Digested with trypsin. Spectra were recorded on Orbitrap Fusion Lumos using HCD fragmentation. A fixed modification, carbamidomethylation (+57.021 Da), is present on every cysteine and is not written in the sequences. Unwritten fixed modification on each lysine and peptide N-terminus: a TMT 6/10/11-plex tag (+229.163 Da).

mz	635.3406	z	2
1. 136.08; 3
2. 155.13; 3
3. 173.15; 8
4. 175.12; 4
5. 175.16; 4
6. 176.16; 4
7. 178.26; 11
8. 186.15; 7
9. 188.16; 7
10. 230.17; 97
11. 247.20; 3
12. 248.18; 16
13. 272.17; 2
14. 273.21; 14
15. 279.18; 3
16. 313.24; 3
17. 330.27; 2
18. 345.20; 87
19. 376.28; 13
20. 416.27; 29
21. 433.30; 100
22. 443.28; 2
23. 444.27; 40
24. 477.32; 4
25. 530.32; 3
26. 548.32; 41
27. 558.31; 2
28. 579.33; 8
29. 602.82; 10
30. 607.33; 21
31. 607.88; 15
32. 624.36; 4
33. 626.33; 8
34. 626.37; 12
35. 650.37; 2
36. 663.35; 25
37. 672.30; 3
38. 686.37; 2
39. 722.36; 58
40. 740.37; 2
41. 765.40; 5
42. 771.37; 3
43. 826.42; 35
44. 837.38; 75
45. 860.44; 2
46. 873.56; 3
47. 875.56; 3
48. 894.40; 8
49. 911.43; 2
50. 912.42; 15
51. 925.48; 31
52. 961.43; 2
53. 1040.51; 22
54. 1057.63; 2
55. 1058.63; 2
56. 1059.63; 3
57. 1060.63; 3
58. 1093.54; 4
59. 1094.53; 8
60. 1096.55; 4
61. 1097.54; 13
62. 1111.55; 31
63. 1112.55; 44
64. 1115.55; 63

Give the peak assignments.
| m/z | ion |
|---|---|
| 136.08 | Y immonium |
| 230.17 | whole tag |
| 345.20 | b1 |
| 376.28 | y1 |
| 416.27 | a2 |
| 433.30 | y2 |
| 444.27 | b2 |
| 530.32 | y3-H2O |
| 548.32 | y3 |
| 579.33 | a3 |
| 607.33 | b3 |
| 626.33 | precursor-H2O^2 |
| 663.35 | y4 |
| 722.36 | b4 |
| 826.42 | y5 |
| 837.38 | b5 |
| 894.40 | b6 |
| 925.48 | y6 |

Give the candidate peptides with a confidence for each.
DVYDDGK - confident